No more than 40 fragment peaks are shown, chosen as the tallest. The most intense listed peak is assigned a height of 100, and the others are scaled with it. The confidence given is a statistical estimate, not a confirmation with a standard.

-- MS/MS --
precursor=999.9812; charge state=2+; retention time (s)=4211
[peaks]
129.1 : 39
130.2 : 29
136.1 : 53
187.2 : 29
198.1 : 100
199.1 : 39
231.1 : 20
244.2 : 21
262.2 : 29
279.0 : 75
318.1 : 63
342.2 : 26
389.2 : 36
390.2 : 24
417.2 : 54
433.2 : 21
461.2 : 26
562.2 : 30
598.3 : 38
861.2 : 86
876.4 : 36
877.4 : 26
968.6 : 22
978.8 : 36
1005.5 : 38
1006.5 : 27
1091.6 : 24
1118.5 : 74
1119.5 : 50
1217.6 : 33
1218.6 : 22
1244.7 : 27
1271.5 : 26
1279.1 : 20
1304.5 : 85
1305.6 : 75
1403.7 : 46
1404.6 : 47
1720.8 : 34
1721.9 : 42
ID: MM[Oxidation]PGYVSVLESNLTAQDK (moderate, 80%); or M[Oxidation]MPGYVSVLESNLTAQDK (very low, 15%)
Precursor neutral mass: 1997.948 Da
Ions assigned, taking the likeliest candidate:
129.1	y1-H2O
136.1	Y immonium
244.2	y2-H2O
262.2	y2
279.0	b2
390.2	y3
433.2	b4
461.2	y4
562.2	y5
861.2	y16²⁺
876.4	y8
877.4	y8 M+1
1005.5	y9
1006.5	y9 M+1
1118.5	y10
1119.5	y10 M+1
1217.6	y11
1218.6	y11 M+1
1304.5	y12
1305.6	y12 M+1
1403.7	y13
1404.6	y13 M+1
1720.8	y16
1721.9	y16 M+1

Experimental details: Digested with trypsin. Peptides were fragmented with HCD and the spectra were recorded on Orbitrap Fusion. Fragments were measured at unit resolution, so match them within 0.5 m/z.